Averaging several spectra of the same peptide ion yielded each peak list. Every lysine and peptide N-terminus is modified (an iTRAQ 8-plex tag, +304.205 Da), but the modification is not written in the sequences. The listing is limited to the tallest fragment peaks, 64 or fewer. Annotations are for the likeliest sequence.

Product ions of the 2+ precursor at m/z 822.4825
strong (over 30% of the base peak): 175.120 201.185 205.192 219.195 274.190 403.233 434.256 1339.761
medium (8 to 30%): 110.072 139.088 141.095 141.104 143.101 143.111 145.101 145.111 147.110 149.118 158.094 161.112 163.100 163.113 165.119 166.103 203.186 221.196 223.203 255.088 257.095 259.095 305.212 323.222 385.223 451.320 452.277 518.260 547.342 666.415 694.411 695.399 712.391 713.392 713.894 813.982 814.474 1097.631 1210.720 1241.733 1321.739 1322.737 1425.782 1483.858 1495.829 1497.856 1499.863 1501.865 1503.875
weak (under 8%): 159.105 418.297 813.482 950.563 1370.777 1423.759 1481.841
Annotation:
- 158.09: y1-NH3
- 175.12: y1
- 274.19: y2
- 305.21: cleaved tag
- 385.22: y3-H2O
- 403.23: y3
- 434.26: b1
- 518.26: y4
- 547.34: b2
- 666.42: a3
- 694.41: b3
- 695.40: int. FKD
- 813.48: p-H2O 2+
- 813.98: p-NH3 2+
- 814.47: p-NH3 2+ isotope
- 950.56: y5
- 1097.63: y6
- 1210.72: y7
- 1241.73: b5
- 1370.78: b6
Peptide: ELFKDEVR, high
Calculated mass: 1642.9504 Da
Explained intensity: 35%
Backbone bonds with an ion: 7 of 7
Taxon: Escherichia coli
Order not shown by the fragments: none

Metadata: The sample was obtained from Escherichia coli. Spectra were acquired by HCD fragmentation.